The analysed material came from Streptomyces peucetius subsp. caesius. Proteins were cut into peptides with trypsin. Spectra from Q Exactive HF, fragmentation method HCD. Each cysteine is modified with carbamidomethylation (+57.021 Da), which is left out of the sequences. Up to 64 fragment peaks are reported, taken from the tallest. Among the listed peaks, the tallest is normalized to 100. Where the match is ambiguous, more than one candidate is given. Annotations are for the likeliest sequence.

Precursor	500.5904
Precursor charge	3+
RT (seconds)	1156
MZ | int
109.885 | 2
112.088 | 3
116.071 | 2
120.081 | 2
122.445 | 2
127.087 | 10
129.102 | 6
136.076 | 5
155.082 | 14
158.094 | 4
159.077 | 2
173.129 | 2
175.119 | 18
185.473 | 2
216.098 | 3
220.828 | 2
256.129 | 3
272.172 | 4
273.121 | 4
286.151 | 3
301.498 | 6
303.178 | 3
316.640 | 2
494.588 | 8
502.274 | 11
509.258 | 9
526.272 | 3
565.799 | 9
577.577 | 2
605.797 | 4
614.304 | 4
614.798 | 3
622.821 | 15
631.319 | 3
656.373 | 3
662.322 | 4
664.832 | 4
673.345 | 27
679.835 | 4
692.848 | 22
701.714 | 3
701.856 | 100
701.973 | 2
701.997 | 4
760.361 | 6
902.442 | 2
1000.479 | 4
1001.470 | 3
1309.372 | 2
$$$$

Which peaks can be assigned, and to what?
y1 +R	175.119
y2 +Q	303.178
y4 +AQ	502.274
y5 +E	631.319
y6 +E	760.361
y8^2+ +TR	509.258
y9^2+ +L	565.799
y10^2+ +N	622.821
y11^2+ +T	673.345
y12^2+ +G	701.856
b2 +PG	155.082
b3 +T	256.129
y1-NH3	158.094
y2-NH3	286.151
y8-NH3	1000.479
y10-NH3^2+	614.304
y11-NH3^2+	664.832
y12-H2O^2+	692.848
a2	127.087
p-H2O^3+	494.588
int(GT)	159.077
int(TN)	216.098
int(GTN)	273.121
Imm-R-NH3	112.088

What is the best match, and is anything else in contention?
PGTNLTREEAQQR (very high, 99%)

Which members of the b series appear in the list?
b2 and b3.

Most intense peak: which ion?
m/z 701.856, ion y12^2+, the last 12 residues (GTNLTREEAQQR), charge 2+.